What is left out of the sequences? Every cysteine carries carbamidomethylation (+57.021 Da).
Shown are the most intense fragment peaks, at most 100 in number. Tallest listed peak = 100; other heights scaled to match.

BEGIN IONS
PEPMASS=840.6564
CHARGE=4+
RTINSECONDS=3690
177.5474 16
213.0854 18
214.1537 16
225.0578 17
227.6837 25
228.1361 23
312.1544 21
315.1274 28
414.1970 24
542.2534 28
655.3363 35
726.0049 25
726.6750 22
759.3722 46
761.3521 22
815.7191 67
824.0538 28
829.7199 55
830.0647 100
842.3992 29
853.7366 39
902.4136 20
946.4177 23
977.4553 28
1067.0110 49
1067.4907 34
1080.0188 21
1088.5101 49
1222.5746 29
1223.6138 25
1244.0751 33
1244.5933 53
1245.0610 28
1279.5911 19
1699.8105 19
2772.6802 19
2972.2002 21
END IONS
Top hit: GGAEVQIFAPDVPQMHVIDHTK(carb)GQPSEGESR
Certainty: very low, 25%
Lower-ranked matches: none of these - medium, 75%
Peaks accounted for:
  829.7199 y22^3
  1088.5101 y19^2
  655.3363 b7
  1067.4907 b11-H2O
  1244.0751 y22^2
  315.1274 b4
  542.2534 b6
  726.0049 y19^3
  414.1970 b5
  946.4177 y9
  312.1544 int. PDV
  902.4136 y24^3
  1279.5911 y23^2

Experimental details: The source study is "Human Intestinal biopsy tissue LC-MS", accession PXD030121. The sample derives from Homo sapiens. The sample: material: colon biopsy tissue; clinical group: severe ulcerative colitis; treatment: none (no infliximab history). Digestion of the proteins employed trypsin. Recorded with HCD fragmentation (instrument: Orbitrap Exploris 480).